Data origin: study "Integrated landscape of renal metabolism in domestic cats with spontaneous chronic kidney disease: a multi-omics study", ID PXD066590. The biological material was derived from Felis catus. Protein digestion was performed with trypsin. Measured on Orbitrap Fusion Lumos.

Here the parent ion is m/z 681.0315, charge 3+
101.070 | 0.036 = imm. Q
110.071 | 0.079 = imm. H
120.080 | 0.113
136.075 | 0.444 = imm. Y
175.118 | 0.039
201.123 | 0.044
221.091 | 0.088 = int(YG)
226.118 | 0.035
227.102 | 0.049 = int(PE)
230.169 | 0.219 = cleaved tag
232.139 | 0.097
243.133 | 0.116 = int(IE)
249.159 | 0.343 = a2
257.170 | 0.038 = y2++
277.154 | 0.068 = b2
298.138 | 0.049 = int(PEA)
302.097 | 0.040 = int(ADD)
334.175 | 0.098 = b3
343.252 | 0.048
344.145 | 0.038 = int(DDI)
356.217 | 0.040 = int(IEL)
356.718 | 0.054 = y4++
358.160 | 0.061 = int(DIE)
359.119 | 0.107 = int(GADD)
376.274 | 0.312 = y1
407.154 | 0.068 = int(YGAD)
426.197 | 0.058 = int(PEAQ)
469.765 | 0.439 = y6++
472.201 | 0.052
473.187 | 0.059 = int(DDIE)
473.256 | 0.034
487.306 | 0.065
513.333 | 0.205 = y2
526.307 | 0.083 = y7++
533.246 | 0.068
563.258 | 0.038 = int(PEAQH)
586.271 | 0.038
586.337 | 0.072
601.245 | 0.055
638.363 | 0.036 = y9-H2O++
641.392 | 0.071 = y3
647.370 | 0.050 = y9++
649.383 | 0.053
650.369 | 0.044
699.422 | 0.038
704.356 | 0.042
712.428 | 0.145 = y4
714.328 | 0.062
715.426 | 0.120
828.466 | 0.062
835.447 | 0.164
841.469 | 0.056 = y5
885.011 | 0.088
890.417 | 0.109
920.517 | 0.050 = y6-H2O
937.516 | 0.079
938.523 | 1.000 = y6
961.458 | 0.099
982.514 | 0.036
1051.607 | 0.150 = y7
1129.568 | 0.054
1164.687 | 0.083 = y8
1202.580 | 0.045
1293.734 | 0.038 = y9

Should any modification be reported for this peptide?
Yes. Present: a TMT 6/10/11-plex tag on K16.

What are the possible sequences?
IYGADDIELLPEAQHK[TMT6plex] - 99%

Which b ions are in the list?
b2 and b3.

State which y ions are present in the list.
y1, y2, y3, y4, y5, y6, y7, y8 and y9.

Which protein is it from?
C-1-tetrahydrofolate synthase, cytoplasmic (MTHFD1, A0ABI8A560), residues 833 to 848.